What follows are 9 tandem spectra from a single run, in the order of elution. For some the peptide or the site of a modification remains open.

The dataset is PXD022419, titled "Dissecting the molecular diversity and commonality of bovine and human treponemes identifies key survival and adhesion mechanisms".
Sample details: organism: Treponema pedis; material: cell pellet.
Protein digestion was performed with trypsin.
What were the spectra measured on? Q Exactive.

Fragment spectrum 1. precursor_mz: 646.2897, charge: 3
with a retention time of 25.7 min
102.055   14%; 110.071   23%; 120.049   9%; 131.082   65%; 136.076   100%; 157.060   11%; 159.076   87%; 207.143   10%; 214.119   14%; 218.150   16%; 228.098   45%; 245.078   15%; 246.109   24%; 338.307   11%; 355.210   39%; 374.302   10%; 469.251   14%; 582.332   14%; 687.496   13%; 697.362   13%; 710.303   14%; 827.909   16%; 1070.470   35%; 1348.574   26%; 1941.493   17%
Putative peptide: TGSSSAVNYDEEDINHAK [probable]
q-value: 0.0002; Precursor neutral mass: 1935.847 Da; Residues whose order the peaks leave open: T1-G2, S4-Y9, D10-E12, A17-K18
Peak labels: 102.055 imm(E), 110.071 imm(H), 131.082 a2, 136.076 imm(Y), 159.076 b2, 214.119 int VN, 218.150 y2, 228.098 b3-18, 245.078 int DE, 246.109 b3, 355.210 y3, 469.251 y4, 582.332 y5, 697.362 y6, 1070.470 y9

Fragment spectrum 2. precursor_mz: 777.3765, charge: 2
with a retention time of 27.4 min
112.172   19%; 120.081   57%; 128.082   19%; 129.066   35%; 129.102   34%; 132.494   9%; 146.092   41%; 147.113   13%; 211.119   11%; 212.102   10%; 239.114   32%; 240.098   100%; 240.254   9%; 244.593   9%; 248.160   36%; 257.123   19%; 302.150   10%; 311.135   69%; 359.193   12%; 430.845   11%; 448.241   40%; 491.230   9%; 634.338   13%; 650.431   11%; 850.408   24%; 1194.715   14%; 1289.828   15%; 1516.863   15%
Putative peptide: QQAFTQSESVAETK [probable]
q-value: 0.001; Precursor neutral mass: 1552.738 Da; Residues whose order the peaks leave open: A3-Q6, S7-E8, S9-V10, A11-E12
Peak labels: 120.081 imm(F), 129.102 y1-18, 147.113 y1, 239.114 b2-18, 240.098 b2-17, 248.160 y2, 257.123 b2, 311.135 b3-17, 359.193 y3-18, 448.241 y4, 634.338 y6, 850.408 y8

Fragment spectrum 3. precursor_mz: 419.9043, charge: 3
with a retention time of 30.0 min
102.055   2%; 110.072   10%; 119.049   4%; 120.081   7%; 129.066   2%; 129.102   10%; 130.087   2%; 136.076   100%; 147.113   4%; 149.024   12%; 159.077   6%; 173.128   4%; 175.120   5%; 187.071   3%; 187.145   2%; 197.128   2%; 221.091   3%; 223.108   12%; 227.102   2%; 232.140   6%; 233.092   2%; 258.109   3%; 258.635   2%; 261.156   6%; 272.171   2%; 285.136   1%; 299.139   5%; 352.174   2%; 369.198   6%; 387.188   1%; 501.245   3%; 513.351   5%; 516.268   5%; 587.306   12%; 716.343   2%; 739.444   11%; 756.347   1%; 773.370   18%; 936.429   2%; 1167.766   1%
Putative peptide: QIYNPEIKPR [probable]
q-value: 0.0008; Precursor neutral mass: 1256.691 Da; Residues whose order the peaks leave open: Q1-N4, P5-E6, I7-K8
Peak labels: 102.055 imm(E), 136.076 imm(Y), 175.120 y1, 227.102 int PE, 272.171 y2, 501.245 b4-18, 513.351 y4, 739.444 y6

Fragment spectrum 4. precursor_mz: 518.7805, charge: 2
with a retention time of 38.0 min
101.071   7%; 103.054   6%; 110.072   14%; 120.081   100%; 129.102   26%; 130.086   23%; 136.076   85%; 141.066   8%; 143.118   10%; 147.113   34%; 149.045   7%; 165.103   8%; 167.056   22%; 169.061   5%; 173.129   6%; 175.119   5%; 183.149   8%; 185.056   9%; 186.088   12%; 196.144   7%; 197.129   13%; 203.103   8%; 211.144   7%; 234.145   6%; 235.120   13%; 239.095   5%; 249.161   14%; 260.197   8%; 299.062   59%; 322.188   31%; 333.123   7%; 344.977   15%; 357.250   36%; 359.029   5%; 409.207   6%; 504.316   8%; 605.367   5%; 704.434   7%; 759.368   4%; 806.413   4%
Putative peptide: ANM[Oxidation]VTFPLK [confident]
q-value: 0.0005; Precursor neutral mass: 1035.546 Da; Residues whose order the peaks leave open: A1-N2
Peak labels: 120.081 imm(F), 129.102 y1-18, 130.086 y1-17, 147.113 y1, 169.061 b2-17, 186.088 b2, 260.197 y2, 333.123 b3, 357.250 y3, 504.316 y4, 605.367 y5, 704.434 y6

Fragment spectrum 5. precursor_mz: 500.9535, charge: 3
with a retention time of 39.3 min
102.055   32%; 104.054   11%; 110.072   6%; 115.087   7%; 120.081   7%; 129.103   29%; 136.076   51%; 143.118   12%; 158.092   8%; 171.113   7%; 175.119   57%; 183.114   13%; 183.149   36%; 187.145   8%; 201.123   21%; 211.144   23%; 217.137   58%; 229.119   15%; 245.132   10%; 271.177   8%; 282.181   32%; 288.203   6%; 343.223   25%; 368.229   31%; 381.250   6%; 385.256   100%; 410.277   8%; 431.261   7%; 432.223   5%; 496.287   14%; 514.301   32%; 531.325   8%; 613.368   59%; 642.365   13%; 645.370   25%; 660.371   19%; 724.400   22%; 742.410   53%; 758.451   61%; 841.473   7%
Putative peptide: YSKPIAVEVEPLR [confident]
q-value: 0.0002; Precursor neutral mass: 1499.839 Da; Residues whose order the peaks leave open: Y1-A6
Peak labels: 102.055 imm(E), 136.076 imm(Y), 143.118 int AV-28, 158.092 y1-17, 171.113 int AV, 175.119 y1, 183.149 int PI-28, 201.123 int VE-28, 211.144 int PI, 229.119 int VE, 271.177 y2-17, 282.181 int PIA, 288.203 y2, 368.229 y3-17, 381.250 int PIAV, 385.256 y3, 410.277 int KPIA, 496.287 y4-18, 514.301 y4, 613.368 y5, 642.365 b6-18, 660.371 b6, 724.400 y6-18, 742.410 y6, 841.473 y7

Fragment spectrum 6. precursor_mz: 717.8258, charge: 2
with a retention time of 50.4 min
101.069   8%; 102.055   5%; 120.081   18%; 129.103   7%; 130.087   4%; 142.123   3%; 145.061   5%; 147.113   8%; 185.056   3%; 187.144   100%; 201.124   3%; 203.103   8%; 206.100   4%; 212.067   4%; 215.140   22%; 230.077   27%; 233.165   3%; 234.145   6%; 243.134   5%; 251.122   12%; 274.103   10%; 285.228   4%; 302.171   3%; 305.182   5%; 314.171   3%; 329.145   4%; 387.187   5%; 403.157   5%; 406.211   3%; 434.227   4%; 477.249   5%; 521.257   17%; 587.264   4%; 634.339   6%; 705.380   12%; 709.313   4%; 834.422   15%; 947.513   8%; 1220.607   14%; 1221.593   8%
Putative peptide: MFFNSVEGDNFK [possible]
Precursor neutral mass: 1433.637 Da
Peak labels: 102.055 imm(E), 120.081 imm(F), 129.103 y1-18, 130.087 y1-17, 147.113 y1, 251.122 a2, 709.313 y6
Probable co-eluting peptide: TLSGEIEALSEASK, charge 2, m/z 717.87; its peaks: 215.140 b2, 234.145 y2, 302.171 b3, 305.182 y3, 434.227 y4, 521.257 y5, 634.339 y6, 705.380 y7, 834.422 y8, 1220.607 y12

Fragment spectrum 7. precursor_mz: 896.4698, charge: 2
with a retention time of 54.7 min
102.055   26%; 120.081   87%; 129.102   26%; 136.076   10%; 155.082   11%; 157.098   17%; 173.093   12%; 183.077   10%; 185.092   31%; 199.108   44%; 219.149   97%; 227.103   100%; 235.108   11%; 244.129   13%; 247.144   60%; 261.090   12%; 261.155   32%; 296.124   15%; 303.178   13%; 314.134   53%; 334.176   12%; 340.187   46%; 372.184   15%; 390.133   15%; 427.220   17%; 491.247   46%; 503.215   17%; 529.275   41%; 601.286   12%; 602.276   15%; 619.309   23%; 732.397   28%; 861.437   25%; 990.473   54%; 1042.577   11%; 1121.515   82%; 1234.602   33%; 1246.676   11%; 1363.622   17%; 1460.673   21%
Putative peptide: VLGEM[Oxidation]GFTVITVPEQR [probable]
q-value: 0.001; Precursor neutral mass: 1790.925 Da; Residues whose order the peaks leave open: V1-M5, G6-F7, T8-V12, P13-E14, Q15-R16
Peak labels: 102.055 imm(E), 120.081 imm(F), 303.178 y2, 529.275 y4, 1042.577 y9, 1246.676 y11
Probable co-eluting peptide: VFSPEIMEELQTENK, charge 2, m/z 897.44; its peaks: 247.144 b2, 261.155 y2, 334.176 b3, 491.247 y4, 619.309 y5, 861.437 y7, 990.473 y8, 1121.515 y9, 1234.602 y10

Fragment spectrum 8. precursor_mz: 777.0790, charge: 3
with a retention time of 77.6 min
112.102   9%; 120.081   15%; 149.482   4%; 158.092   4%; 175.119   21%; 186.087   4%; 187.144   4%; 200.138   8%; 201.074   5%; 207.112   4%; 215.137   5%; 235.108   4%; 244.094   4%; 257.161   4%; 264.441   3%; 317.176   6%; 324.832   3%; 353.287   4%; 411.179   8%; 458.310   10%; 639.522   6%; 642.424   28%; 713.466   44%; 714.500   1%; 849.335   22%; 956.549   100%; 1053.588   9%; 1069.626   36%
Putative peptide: ITSGC[Carbamidomethyl]SGADLANIINEAALLAVR [probable]
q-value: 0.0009; Precursor neutral mass: 2328.215 Da; Residues whose order the peaks leave open: I1-T2, S3-D9, L10-I13, N15-E16, A18-L19, L20-V22
Peak labels: 158.092 y1-17, 175.119 y1, 186.087 int AN, 187.144 a2, 215.137 b2, 244.094 int NE, 257.161 y2-17, 458.310 y4, 642.424 y6, 713.466 y7, 849.335 b9, 956.549 y9, 1069.626 y10

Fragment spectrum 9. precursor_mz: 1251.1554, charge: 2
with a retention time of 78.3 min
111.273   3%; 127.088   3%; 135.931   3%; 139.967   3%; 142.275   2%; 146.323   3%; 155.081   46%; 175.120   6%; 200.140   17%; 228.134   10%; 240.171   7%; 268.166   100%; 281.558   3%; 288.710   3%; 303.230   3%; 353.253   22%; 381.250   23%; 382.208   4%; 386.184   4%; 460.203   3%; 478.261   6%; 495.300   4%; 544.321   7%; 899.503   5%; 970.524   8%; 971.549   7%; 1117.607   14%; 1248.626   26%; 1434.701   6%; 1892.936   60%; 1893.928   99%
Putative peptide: NIPGLLPSSSTWMFAQNIANLAR [probable]
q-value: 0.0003; Precursor neutral mass: 2500.296 Da; Residues whose order the peaks leave open: N1-I2, P3-G4, P7-M13, Q16-I18, A19-A22
Peak labels: 175.120 y1, 200.140 a2, 228.134 b2, 268.166 int IPG, 381.250 int IPGL, 382.208 b4, 460.203 int PSSST, 478.261 b5-17, 495.300 b5, 544.321 y5, 899.503 y8, 970.524 y9, 1117.607 y10, 1893.928 y17